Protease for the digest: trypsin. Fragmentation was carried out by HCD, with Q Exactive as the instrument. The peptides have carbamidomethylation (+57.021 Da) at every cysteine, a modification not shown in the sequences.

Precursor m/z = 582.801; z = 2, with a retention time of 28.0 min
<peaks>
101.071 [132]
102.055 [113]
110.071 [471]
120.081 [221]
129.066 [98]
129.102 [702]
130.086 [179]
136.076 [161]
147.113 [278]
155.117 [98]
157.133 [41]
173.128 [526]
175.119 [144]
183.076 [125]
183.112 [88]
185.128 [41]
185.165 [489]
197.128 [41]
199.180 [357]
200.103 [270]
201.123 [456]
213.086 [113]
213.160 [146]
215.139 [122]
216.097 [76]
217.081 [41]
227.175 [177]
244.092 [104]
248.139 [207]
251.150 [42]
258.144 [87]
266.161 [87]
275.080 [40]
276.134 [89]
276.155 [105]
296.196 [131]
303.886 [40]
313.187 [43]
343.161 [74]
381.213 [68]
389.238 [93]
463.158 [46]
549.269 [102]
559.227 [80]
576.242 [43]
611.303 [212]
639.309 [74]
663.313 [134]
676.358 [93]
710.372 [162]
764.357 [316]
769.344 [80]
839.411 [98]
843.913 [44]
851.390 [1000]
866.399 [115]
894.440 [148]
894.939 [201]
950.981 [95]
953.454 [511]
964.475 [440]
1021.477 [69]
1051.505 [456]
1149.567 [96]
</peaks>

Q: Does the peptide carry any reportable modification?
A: None to report.

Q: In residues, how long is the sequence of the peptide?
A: It contains 10 residues.

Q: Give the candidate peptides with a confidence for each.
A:
1. LSLSTNCIEK | 99%

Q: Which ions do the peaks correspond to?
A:
102.055: Imm-E
129.102: y1-H2O
130.086: y1-NH3
147.113: y1
173.128: a2
183.112: b2-H2O
201.123: b2
258.144: y2-H2O
276.155: y2
296.196: b3-H2O
389.238: y3
463.158: internal STNC
549.269: y4
663.313: y5
764.357: y6
851.390: y7
964.475: y8
1051.505: y9

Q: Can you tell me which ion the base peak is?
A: The ion observed at m/z 851.390 is y7. It represents the last 7 residues (STNCIEK), charge 1+.

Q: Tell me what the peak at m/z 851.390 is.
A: At m/z 851.390 the ion is y7, which denotes the last 7 residues (STNCIEK), charge 1+.